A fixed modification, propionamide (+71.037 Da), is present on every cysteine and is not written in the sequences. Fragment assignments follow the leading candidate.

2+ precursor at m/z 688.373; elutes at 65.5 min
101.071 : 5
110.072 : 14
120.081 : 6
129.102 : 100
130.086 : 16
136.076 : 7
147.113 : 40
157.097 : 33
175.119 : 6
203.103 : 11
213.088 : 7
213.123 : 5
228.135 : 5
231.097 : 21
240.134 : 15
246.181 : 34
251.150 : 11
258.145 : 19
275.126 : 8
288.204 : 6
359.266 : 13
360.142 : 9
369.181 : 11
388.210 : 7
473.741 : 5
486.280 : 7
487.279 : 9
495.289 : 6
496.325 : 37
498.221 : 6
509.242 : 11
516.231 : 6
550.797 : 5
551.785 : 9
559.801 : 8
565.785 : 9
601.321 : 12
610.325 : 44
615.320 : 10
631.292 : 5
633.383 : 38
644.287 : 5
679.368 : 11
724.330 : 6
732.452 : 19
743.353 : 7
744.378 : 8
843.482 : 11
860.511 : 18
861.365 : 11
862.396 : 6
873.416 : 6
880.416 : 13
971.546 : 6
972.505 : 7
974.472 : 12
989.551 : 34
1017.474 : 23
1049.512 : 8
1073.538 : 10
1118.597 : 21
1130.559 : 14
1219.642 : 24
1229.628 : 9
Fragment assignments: y1 147.113, y2 246.181, y3 359.266, y4 496.325, y5 633.383, y6 732.452, y7 860.511, y8 989.551, y9 1118.597, y9++ 559.801, y10 1219.642, y10++ 610.325, b2 157.097, b3 258.145, b5 516.231, b6 644.287, b7 743.353, b8 880.416, b9 1017.474, b9++ 509.242, b10 1130.559, b10++ 565.785, b11 1229.628, b11++ 615.320, y1-NH3 130.086, y7-NH3 843.482, y8-H2O 971.546, y9-H2O++ 550.797, y10-H2O++ 601.321, b3-H2O 240.134, b4-H2O 369.181, b5-H2O 498.221, a2 129.102, precursor-H2O++ 679.368, int(TE-CO) 203.103, int(TE-H2O) 213.088, int(QV) 228.135, int(TE) 231.097, int(HI) 251.150, int(HH) 275.126, int(TEE) 360.142, int(HHI) 388.210, int(VHHI) 487.279, imm. Q 101.071, imm. H 110.072
Best match: GVTEEQVHHIVK - 99%
Mods: none; Formula: C60H98N18O19; Matched intensity: 85%; Bond coverage: 10 of 11; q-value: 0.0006; Precursor neutral mass: 1374.731 Da; Specificity: one end was not made by the enzyme; Residues the ladder does not order: G1-V2

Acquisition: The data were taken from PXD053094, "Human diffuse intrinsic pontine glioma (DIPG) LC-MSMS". The sample was prepared from Homo sapiens. Digestion: trypsin. Data were collected with HCD fragmentation on Q Exactive HF.